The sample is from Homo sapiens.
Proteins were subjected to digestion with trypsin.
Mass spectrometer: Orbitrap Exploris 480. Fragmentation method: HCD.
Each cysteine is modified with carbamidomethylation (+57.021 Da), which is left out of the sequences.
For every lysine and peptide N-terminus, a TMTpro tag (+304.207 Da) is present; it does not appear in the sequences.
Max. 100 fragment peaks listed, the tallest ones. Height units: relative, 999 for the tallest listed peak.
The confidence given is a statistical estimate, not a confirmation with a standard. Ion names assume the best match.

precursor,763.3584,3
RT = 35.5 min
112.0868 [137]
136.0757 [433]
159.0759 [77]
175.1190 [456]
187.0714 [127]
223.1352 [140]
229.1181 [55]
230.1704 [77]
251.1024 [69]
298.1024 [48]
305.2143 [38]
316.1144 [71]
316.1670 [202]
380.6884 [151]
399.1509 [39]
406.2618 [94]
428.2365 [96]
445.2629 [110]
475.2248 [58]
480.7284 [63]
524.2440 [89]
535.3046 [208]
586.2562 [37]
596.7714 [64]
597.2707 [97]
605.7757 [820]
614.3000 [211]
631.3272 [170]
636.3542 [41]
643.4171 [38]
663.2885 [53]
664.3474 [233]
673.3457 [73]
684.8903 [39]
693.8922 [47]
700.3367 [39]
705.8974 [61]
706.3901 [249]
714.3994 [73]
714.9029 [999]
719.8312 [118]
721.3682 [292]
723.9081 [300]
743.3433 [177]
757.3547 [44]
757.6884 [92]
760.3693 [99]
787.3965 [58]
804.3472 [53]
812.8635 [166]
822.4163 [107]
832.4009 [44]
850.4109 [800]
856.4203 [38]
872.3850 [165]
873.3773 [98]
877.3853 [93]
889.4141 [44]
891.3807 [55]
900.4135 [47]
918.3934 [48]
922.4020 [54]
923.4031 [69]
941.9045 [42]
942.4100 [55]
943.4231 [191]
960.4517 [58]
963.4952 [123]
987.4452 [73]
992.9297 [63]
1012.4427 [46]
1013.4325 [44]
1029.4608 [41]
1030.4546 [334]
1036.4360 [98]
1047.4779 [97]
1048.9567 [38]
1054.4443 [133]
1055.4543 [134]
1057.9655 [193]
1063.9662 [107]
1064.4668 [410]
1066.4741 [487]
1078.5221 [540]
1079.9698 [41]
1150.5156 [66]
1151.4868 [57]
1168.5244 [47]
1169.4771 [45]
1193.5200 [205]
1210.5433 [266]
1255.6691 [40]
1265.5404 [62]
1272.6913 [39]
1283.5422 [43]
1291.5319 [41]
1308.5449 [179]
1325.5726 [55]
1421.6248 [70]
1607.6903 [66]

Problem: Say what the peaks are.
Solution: 175.1190 (y1 +R); 445.2629 (y3 +NR); 223.1352 (y3^2); 631.3272 (y5 +GE); 316.1670 (y5^2); 760.3693 (y6 +E); 380.6884 (y6^2); 889.4141 (y7 +E); 960.4517 (y8 +A); 480.7284 (y8^2); 1047.4779 (y9 +S); 524.2440 (y9^2); 1210.5433 (y10 +Y); 605.7757 (y10^2); 1325.5726 (y11 +D); 663.2885 (y11^2); 719.8312 (y12^2 +I); 812.8635 (y14^2 +GE); 877.3853 (y15^2 +E); 941.9045 (y16^2 +E); 406.2618 (b1 +T); 535.3046 (b2 +E); 664.3474 (b3 +E); 721.3682 (b4 +G); 850.4109 (b5 +E); 963.4952 (b6 +I); 1078.5221 (b7 +D); 428.2365 (y3-NH3); 614.3000 (y5-NH3); 743.3433 (y6-NH3); 872.3850 (y7-NH3); 943.4231 (y8-NH3); 1030.4546 (y9-NH3); 1193.5200 (y10-NH3); 596.7714 (y10-H2O^2); 1308.5449 (y11-NH3); 1421.6248 (y12-NH3); 1607.6903 (y14-NH3); 804.3472 (y14-NH3^2); 832.4009 (b5-H2O); 1048.9567 (b16-NH3^2); 636.3542 (a3); 822.4163 (a5); 757.3547 (p-H2O^3); 757.6884 (p-NH3^3); 159.0759 (internal SA); 187.0714 (internal EG); 229.1181 (internal ID); 251.1024 (internal YS); 298.1024 (internal EEG-H2O); 316.1144 (internal EEG); 112.0868 (Imm-R-NH3); 136.0757 (Imm-Y); 305.2143 (whole tag); 942.4100 (y16^2 13C)

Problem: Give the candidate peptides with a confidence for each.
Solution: TEEGEIDYSAEEGENRR (confident)

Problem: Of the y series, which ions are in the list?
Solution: y1, y3, y5, y6, y7, y8, y9, y10, y11, y12, y14, y15 and y16.

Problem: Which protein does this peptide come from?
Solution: Heterogeneous nuclear ribonucleoprotein L-like (HNRNPLL, Q8WVV9), residues 27 to 43.

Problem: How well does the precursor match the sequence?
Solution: Calculated m/z: 763.3581; error: +0.4 ppm.

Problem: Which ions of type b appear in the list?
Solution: b1, b2, b3, b4, b5, b6 and b7.